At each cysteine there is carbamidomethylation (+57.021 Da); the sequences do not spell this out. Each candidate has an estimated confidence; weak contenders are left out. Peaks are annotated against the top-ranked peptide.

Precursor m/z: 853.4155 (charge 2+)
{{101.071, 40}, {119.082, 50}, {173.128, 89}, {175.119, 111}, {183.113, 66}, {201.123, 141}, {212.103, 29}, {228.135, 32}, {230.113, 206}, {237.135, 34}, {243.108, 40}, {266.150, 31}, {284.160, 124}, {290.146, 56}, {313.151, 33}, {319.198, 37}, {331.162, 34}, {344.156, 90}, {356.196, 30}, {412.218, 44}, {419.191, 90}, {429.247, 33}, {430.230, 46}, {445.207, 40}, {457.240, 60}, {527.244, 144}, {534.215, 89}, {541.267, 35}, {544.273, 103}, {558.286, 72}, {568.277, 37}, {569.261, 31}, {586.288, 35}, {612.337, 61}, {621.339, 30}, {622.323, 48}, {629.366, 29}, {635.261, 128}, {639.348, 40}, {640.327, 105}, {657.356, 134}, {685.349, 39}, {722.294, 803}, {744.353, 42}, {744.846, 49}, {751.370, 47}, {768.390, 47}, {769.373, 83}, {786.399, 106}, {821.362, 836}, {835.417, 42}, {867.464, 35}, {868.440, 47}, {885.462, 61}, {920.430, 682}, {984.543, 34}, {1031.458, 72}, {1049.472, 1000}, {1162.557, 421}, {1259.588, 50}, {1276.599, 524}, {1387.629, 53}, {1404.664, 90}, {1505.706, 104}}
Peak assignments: y1 175.119, y2 290.146, y3 419.191, y4 534.215, y5 635.261, y6 722.294, y7 821.362, y8 920.430, y9 1049.472, y10 1162.557, y11 1276.599, y12 1404.664, y13 1505.706, b2 201.123, b4 430.230, b5 544.273, b6 657.356, b7 786.399, b8 885.462, b9 984.543, y9-H2O 1031.458, y12-NH3 1387.629, y13-H2O²⁺ 744.353, y13-NH3²⁺ 744.846, b2-H2O 183.113, b3-H2O 284.160, b4-H2O 412.218, b5-NH3 527.244, b6-H2O 639.348, b6-NH3 640.327, b7-H2O 768.390, b7-NH3 769.373, b8-H2O 867.464, b8-NH3 868.440, a2 173.128, TQ-H2O internal 212.103, NL internal 228.135, TQ internal 230.113, QN internal 243.108, TTQ-H2O internal 313.151, TTQ internal 331.162, TQN internal 344.156, TTQN internal 445.207, TQNL internal 457.240, Imm-Q 101.071
Proposed sequence: VTTQNLEVVSTDEDR
Conf.: 99%
Calculated monoisotopic mass: 1704.8166 Da | Matched intensity: 90% | Bonds covered: 13 of 14 | Residues whose order the peaks leave open: V1-T2

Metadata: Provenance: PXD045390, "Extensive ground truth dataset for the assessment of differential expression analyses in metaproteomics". Enzyme: trypsin. These are HCD spectra acquired on Orbitrap Exploris 480.